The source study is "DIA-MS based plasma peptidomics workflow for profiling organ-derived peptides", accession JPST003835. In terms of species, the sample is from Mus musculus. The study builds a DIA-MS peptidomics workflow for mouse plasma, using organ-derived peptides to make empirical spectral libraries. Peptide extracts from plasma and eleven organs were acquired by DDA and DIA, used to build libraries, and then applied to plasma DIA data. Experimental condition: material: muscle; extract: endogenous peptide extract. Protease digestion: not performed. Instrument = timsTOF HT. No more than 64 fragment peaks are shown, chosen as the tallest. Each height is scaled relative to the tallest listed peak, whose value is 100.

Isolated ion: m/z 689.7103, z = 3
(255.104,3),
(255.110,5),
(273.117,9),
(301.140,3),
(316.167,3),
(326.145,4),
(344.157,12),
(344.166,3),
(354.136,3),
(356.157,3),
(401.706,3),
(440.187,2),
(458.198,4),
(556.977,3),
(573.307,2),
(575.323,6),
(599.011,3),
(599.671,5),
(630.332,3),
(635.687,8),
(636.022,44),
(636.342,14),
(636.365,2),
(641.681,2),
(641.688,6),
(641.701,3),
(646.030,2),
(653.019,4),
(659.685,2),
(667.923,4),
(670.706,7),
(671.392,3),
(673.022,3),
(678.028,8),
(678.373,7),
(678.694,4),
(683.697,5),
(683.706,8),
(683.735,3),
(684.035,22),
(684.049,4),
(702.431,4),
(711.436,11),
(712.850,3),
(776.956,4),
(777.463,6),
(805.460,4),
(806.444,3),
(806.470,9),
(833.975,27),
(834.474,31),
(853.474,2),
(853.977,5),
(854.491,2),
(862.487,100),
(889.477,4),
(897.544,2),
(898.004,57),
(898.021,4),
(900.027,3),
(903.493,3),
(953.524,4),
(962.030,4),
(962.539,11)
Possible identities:
1. GSQAGGGMSSFKTRVKSRIL (prob. 90%)
Mods: none
Elemental formula: C87H151N29O27S
Error: +1.7 ppm
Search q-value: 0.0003
Protein: Seminal vesicle secretory protein 5 (Svs5, P30933)
Location: 102-121
Precursor neutral mass: 2066.109 Da
Order not fixed by the main ion series: S10-L20
Peak assignments:
b3-H2O	255.110
b3	273.117
b4-H2O	326.145
b4	344.157
b6-H2O	440.187
b6	458.198
y18+++	641.688
y11++	667.923
y19+++	670.706
parent-H2O+++	683.706
parent-NH3+++	684.035
y12-H2O++	702.431
y12++	711.436
y13++	776.956
y13++ 13C	777.463
y14++	805.460
y15++	833.975
y15++ 13C	834.474
y16-H2O++	853.474
y16-NH3++	853.977
y16++	862.487
y17-NH3++	889.477
y17++	898.004
y18-NH3++	953.524
y18++	962.030